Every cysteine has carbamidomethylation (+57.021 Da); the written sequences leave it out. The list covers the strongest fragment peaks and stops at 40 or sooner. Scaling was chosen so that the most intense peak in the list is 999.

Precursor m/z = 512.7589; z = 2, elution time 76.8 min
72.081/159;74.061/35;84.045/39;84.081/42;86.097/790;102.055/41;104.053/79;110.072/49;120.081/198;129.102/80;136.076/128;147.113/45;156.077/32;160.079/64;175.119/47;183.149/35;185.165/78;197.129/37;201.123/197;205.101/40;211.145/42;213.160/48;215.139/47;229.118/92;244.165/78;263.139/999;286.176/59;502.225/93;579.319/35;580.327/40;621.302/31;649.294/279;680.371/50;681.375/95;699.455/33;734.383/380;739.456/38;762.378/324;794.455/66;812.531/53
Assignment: TRDEFIPF
Estimated probability: 35%
Could also be: something unlisted, 65%
Annotated peaks:
  74.061 a1
  84.045 E-H2O immonium
  86.097 L/I immonium
  102.055 E immonium
  120.081 F immonium
  183.149 internal-IP-CO
  211.145 internal-IP
  263.139 y2
  502.225 b4
  621.302 a5
  649.294 b5
  734.383 a6
  762.378 b6

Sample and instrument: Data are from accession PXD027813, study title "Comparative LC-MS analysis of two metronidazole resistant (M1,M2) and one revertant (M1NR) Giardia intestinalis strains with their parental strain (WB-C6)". The sample was taken from Giardia lamblia ATCC 50803. Proteins were digested with trypsin. Tandem mass spectra were obtained on Q Exactive Plus by means of HCD fragmentation.